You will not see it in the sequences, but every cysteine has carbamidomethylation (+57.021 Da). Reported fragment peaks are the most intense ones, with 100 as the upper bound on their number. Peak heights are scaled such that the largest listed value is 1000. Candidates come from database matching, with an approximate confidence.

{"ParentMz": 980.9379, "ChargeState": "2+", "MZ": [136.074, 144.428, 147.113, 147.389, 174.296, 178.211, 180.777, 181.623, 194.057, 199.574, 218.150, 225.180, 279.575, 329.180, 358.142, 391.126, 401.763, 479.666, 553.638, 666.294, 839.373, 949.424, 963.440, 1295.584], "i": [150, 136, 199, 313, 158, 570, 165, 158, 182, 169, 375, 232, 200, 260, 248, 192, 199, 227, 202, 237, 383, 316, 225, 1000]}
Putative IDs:
* KFM(+15.99)QDPMEVYVDDEAK (probable, 90%)
PTMs: oxidation on M3
Chemical formula: C85H129N19O30S2
Calculated monoisotopic mass: 1959.8594 Da
Error: +0.9 ppm
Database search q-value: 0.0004
Neutral mass: 1959.861 Da
Residues the ladder does not order: K1-D5, P6-V9, Y10-E14
Ion assignments: imm. Y 136.07, y1 147.11, y2 218.15, y3-18 329.18, internal-PME 358.14, internal-M(+15.99)QD 391.13, b5 666.29, y7 839.37, y11 1295.58

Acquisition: Species listed for the study: Spodoptera frugiperda and Trichoplusia ni. Sample details: strain: High Five; material: cells; extract: tryptic peptides, high pH reversed-phase prefractionated; method: MaxQuant Andromeda peak list, HCD FTMS. Cleaved with trypsin. Note that fragments of known charge are reported as if singly charged.